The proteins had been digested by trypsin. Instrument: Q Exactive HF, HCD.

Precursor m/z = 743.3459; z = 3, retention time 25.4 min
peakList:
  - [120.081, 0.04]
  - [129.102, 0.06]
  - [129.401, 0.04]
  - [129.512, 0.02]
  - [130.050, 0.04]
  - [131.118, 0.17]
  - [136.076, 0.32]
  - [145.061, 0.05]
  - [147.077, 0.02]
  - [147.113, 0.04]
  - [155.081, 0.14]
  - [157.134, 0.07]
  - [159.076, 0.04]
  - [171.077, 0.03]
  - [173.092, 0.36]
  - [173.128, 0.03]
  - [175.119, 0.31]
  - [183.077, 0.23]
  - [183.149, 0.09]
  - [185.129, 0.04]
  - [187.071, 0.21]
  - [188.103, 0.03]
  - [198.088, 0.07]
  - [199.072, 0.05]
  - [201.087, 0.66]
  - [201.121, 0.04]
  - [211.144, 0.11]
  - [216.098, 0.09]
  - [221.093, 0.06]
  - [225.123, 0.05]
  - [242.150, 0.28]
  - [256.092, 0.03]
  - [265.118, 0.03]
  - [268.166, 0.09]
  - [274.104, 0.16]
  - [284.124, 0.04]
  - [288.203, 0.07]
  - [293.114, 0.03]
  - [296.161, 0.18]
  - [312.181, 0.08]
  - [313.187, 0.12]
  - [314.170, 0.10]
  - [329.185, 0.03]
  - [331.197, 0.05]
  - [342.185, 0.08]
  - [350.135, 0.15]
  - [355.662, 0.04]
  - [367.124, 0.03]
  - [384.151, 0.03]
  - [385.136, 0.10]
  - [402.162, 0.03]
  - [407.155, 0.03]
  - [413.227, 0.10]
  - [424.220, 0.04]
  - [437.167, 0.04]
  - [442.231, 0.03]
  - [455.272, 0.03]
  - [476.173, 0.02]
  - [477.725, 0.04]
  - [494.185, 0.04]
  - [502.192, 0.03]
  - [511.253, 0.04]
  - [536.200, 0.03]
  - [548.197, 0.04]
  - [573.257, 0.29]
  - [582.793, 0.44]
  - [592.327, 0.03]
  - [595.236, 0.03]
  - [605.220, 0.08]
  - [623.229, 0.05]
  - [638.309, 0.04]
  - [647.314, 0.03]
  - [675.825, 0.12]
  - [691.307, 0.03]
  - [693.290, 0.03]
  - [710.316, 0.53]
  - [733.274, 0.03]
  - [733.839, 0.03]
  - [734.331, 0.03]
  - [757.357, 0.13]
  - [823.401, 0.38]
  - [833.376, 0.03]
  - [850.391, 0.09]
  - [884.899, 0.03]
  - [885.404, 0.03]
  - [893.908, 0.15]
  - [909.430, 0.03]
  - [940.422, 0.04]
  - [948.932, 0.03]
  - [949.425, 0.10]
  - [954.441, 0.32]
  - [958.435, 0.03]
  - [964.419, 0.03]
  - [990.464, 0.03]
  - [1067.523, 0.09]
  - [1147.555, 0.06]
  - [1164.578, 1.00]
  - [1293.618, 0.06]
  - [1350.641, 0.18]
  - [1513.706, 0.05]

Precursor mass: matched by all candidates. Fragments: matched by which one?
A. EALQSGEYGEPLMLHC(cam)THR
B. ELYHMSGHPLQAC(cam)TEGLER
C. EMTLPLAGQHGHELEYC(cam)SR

Answer: A, EALQSGEYGEPLMLHC(cam)THR. Matched fragment ions of the b and y series: 23 for A, 3 for B and 1 for C.

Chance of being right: 99%
Peak annotations:
m/z 1164.58: y9
m/z 201.09: b2
m/z 710.32: y5
m/z 582.79: y9(2+)
m/z 823.40: y6
m/z 173.09: a2
m/z 954.44: y7
m/z 136.08: imm(Y)
m/z 175.12: y1
m/z 573.26: y4
m/z 242.15: int. LQ
m/z 183.08: b2-H2O
m/z 187.07: int. GE
m/z 1350.64: y11
m/z 296.16: b3-H2O
m/z 274.10: int. SGE
m/z 893.91: y15(2+)
m/z 350.14: int. GEY
m/z 757.36: y12(2+)
m/z 675.83: y11(2+)
m/z 313.19: int. ALQ
m/z 211.14: int. PL
m/z 314.17: b3
m/z 413.23: y3
m/z 949.43: y16-NH3(2+)
m/z 183.15: int. PL-CO
m/z 1067.52: y8
m/z 216.10: int. QS
m/z 850.39: y14(2+)
m/z 342.19: int. PLM
m/z 312.18: y2
m/z 198.09: int. QS-H2O
m/z 157.13: int. AL-CO
m/z 221.09: int. YG
m/z 1293.62: y10
m/z 1147.56: y9-NH3
m/z 1513.71: y12
m/z 145.06: int. SG
m/z 477.73: y7(2+)
m/z 638.31: y10-H2O(2+)
m/z 185.13: int. AL
m/z 424.22: b4-H2O
m/z 159.08: int. GE-CO
m/z 355.66: y5(2+)
m/z 437.17: int. SGEY
m/z 284.12: int. GEP
m/z 511.25: b5-H2O
m/z 407.16: int. GEYG
m/z 592.33: int. PLMLH
m/z 329.19: int. LQS
m/z 188.10: int. QS-CO
m/z 402.16: int. QSGE
m/z 885.40: y15-H2O(2+) isotope
m/z 256.09: int. SGE-H2O
m/z 455.27: int. PLML
m/z 265.12: int. EY-CO
m/z 442.23: b4
m/z 293.11: int. EY
m/z 693.29: y5-NH3
m/z 647.31: y10(2+)
m/z 884.90: y15-H2O(2+)
m/z 948.93: y16-H2O(2+)